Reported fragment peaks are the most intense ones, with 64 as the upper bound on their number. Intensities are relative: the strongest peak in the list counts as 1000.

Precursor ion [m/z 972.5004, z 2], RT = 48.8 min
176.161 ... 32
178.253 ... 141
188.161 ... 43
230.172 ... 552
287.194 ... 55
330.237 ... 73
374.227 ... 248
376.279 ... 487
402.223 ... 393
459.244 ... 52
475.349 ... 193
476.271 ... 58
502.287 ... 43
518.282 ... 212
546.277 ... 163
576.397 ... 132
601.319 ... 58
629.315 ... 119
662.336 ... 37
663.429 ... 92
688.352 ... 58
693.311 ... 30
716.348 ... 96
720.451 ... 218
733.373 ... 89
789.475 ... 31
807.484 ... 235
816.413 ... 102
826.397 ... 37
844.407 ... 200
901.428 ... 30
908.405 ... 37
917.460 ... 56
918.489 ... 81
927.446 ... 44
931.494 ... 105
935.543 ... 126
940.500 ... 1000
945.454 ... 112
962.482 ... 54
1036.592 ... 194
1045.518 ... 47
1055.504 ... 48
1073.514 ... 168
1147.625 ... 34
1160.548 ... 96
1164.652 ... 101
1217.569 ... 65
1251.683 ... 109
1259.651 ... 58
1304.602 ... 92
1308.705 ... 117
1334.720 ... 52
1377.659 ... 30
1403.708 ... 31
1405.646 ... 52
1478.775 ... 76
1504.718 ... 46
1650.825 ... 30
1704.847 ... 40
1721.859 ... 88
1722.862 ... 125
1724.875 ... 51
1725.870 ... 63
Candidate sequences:
* (+229.16)-GDGSM(+15.99)SQTQSGSTVK(+229.16): firm, 99%
Mods: a TMT 6/10/11-plex tag on the N-terminus, oxidation on M5 and a TMT 6/10/11-plex tag on K15
Theoretical neutral mass: 1942.9672 Da
Error: +9.8 ppm
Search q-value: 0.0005
Species: Achromobacter lyticus
Precursor neutral mass: 1942.986 Da
Specificity: one end was not made by the enzyme
Peak annotations:
ion	m/z
y1	376.28
y2	475.35
y3	576.40
y4	663.43
y5	720.45
y6	807.48
y7	935.54
y8	1036.59
y9	1164.65
y10	1251.68
b1	287.19
b2	402.22
b3	459.24
b4	546.28
b5	693.31
b7	908.41
y6-H2O	789.48
y9-NH3	1147.63
y11-CH4SO	1334.72
y13-CH4SO	1478.78
b5-CH4SO	629.32
b6-CH4SO	716.35
b7-CH4SO	844.41
b8-CH4SO	945.45
b9-CH4SO	1073.51
b10-CH4SO	1160.55
b11-CH4SO	1217.57
b12-CH4SO	1304.60
b13-CH4SO	1405.65
b14-CH4SO	1504.72
a2	374.23
a4	518.28
precursor-CH4SO 2+	940.50
cleaved tag	230.17

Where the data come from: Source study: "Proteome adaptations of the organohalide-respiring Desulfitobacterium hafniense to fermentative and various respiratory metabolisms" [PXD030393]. Sample species: Desulfitobacterium hafniense DCB-2. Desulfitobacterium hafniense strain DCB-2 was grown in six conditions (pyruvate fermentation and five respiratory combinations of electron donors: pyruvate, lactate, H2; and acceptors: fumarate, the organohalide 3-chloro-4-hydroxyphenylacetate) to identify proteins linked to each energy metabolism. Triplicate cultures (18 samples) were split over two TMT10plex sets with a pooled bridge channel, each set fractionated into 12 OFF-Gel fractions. Sample conditions: strain: DCB-2; material: cells; extract: OFF-Gel peptide fraction; fraction: 07. Proteins were proteolysed with trypsin. The fragmentation method was HCD, and the measurements were made on Orbitrap Fusion Lumos.